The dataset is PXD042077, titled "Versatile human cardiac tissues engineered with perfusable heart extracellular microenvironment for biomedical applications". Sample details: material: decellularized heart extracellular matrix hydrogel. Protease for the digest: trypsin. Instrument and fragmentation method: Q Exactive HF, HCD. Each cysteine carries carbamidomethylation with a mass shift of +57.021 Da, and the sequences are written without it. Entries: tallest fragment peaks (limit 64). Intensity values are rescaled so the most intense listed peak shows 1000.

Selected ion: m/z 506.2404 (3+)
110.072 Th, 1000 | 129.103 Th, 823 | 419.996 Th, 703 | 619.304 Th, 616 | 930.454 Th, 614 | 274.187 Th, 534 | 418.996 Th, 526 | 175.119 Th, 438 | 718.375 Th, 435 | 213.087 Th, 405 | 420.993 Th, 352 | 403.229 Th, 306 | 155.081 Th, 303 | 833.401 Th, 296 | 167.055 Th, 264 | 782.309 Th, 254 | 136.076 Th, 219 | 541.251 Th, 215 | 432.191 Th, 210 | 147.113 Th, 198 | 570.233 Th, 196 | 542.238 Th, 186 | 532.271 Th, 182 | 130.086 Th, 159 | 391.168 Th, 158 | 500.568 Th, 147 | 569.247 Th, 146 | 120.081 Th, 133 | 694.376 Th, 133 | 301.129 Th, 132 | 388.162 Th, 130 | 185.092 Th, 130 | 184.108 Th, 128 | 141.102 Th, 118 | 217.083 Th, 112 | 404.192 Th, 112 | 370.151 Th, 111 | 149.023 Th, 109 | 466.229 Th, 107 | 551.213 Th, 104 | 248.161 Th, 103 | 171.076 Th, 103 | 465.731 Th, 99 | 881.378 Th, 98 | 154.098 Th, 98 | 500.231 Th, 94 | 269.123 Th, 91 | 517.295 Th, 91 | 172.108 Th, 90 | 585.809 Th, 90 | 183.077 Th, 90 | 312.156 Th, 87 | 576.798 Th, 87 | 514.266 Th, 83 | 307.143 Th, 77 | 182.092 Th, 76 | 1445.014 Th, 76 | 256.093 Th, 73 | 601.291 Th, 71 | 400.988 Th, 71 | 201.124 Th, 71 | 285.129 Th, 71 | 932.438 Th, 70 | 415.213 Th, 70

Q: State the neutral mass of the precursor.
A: The calculation (m/z − 1.00728) × 3 returns 1515.699 Da.

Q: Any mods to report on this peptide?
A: No, none.

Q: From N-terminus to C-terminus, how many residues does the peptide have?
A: Residue count: 13.

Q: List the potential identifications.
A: QASYHPDVSEEVR
Conf.: near certain, 99%

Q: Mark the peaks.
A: 110.07 = Imm-H; 136.08 = Imm-Y; 172.11 = a(2); 175.12 = y(1); 182.09 = b(2)-H2O; 183.08 = b(2)-NH3; 185.09 = int. PD-CO; 213.09 = int. PD; 217.08 = int. SE; 269.12 = b(3)-H2O; 274.19 = y(2); 285.13 = b(5)-H2O^2; 301.13 = int. YH; 312.16 = int. PDV; 370.15 = int. SYH-H2O; 388.16 = int. SYH; 391.17 = b(7)-H2O^2; 403.23 = y(3); 432.19 = b(4)-H2O; 465.73 = y(8)^2; 466.23 = y(8)^2 iso1; 500.23 = p-H2O^3; 500.57 = p-NH3^3; 514.27 = y(4)-H2O; 532.27 = y(4); 569.25 = b(5)-H2O; 570.23 = b(5)-NH3; 601.29 = y(5)-H2O; 619.30 = y(5); 718.38 = y(6); 782.31 = b(7)-NH3; 833.40 = y(7); 881.38 = b(8)-NH3; 930.45 = y(8)